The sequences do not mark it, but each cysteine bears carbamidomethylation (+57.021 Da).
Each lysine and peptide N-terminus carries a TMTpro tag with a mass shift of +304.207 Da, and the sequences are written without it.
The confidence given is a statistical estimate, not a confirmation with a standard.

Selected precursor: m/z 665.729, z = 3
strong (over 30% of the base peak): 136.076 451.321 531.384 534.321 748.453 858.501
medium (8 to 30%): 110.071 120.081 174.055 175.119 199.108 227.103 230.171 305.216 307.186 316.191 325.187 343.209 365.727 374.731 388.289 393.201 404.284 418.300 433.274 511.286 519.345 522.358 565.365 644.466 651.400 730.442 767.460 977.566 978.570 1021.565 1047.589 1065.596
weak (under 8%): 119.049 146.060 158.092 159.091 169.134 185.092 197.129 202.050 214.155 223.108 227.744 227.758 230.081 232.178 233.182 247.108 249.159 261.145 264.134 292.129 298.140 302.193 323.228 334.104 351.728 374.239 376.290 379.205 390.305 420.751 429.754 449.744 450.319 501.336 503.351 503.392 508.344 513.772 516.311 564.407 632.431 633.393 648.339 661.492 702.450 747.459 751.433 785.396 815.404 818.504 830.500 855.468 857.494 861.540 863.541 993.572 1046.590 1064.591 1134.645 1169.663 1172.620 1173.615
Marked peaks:
136.076 Imm-Y
748.453 y4+
858.501 b5+
451.321 y1+
534.321 b2+
730.442 b4+
522.358 y2+
1021.565 b6+
305.216 cleaved tag
651.400 y3+
374.731 y4++
433.274 b1+
365.727 y4-H2O++
325.187 int. PVQ
199.108 int. TP
227.103 int. PE
516.311 b2-H2O+
1134.645 b7+
702.450 a4+
169.134 int. PV-CO
861.540 y5+
633.393 y3-H2O+
197.129 int. PV
292.129 int. QY
993.572 a6+
264.134 int. QY-CO
298.140 int. PEA
What it could be:
1. QTPVQYLLPEAK (prob. 99%)
PTMs: only the fixed ones
Formula: C80[13C]14H153N17[15N]4O25
Calculated monoisotopic mass: 1994.1698 Da
Intensity explained: 50%
Taxon: Homo sapiens
Measured neutral mass: 1994.165 Da
Residues whose order the peaks leave open: P3-V4

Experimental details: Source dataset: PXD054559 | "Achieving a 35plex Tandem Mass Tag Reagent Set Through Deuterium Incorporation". Derived from Homo sapiens. Conditions of this sample: material: cells. Protein digestion was performed with trypsin. Fragmentation | HCD.